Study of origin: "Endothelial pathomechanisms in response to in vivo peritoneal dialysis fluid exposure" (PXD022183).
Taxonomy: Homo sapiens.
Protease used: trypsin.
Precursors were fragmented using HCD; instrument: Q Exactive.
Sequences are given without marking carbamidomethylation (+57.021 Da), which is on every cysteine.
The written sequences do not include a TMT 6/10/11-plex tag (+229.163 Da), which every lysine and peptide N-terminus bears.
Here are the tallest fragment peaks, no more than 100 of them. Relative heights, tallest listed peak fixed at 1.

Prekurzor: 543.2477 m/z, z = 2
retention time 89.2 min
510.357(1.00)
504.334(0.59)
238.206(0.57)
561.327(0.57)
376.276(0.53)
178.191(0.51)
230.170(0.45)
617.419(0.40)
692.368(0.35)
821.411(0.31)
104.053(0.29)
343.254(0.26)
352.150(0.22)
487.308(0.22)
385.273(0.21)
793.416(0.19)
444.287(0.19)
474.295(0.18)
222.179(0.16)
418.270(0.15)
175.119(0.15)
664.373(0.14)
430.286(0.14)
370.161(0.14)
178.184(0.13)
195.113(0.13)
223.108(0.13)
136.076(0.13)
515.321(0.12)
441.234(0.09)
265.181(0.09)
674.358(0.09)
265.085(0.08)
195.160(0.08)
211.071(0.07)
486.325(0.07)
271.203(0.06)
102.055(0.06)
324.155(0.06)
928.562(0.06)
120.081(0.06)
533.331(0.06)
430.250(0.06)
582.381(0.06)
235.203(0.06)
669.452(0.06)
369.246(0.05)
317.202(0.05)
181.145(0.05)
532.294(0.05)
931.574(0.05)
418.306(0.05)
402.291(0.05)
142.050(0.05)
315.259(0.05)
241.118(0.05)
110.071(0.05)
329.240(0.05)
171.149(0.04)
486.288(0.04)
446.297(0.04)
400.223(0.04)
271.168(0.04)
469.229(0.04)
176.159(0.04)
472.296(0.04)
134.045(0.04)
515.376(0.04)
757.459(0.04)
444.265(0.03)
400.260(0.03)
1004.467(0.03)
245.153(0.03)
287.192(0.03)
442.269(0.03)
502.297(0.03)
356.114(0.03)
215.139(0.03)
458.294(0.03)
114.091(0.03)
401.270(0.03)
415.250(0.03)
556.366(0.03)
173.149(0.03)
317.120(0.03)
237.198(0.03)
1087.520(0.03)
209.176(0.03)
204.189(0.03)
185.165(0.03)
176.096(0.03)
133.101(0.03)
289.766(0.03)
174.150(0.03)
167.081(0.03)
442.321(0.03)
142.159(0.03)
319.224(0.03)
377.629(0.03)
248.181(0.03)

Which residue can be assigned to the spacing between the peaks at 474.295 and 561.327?
Gap 87.032: serine (S), residue mass 87.032.

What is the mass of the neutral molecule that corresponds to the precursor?
1084.481 Da, calculated as (m/z − 1.00728) × 2.

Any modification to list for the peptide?
No modification to report.

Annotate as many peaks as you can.
y1 = 134.045, y2 = 265.085, b1 = 343.254, b2 = 474.295, b3 = 561.327, b4 = 692.368, b5 = 821.411, b4-H2O = 674.358, a1 = 315.259, a2 = 446.297, a3 = 533.331, a4 = 664.373, a5 = 793.416, immonium E = 102.055, immonium M = 104.053, intact tag = 230.170

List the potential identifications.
{"LMSMEMD": "high"}

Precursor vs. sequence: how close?
By calculation the m/z is 543.2476, which means an error of +0.2 ppm.

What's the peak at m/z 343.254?
m/z 343.254: b1, the first residue (L), charge 1+.

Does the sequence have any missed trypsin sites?
None present.

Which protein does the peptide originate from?
Prostaglandin F2 receptor negative regulator (PTGFRN, Q9P2B2), residues 873 to 879.